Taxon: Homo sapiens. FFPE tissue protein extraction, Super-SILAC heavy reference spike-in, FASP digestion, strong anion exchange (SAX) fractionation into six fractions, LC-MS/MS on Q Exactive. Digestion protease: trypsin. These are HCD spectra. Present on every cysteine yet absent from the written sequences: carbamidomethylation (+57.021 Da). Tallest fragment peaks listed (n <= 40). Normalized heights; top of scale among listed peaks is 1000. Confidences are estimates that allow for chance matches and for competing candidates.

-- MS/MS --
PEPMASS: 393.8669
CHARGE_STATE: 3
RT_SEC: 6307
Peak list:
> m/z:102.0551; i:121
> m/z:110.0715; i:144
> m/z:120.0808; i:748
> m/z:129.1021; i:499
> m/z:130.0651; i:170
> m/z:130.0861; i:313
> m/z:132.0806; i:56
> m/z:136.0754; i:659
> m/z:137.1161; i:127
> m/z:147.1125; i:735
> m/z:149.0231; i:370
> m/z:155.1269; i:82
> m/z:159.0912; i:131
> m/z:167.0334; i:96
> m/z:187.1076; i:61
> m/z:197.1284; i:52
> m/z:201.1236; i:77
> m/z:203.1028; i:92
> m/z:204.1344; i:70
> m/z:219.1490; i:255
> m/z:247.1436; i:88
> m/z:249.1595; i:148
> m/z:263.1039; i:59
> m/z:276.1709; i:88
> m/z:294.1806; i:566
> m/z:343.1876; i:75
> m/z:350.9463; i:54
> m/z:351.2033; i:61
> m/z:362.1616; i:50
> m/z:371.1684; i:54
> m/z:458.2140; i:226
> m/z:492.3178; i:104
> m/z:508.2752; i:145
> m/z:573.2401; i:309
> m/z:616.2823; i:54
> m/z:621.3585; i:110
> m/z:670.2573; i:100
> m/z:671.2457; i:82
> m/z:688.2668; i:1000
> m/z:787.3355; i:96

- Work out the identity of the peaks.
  {"y1 +K": 147.1125, "y2 +F": 294.1806, "y3++ +V": 197.1284, "y4 +V": 492.3178, "b2 +RW": 343.1876, "b3 +D": 458.2140, "b4 +D": 573.2401, "b5 +D": 688.2668, "b6 +V": 787.3355, "y1-H2O": 129.1021, "y1-NH3": 130.0861, "y2-H2O": 276.1709, "b5-H2O": 670.2573, "b5-NH3": 671.2457, "int VF-CO": 219.1490, "int VF": 247.1436, "imm F": 120.0808, "imm W": 159.0912}

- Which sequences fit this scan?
  RWDDDVVFK (near certain)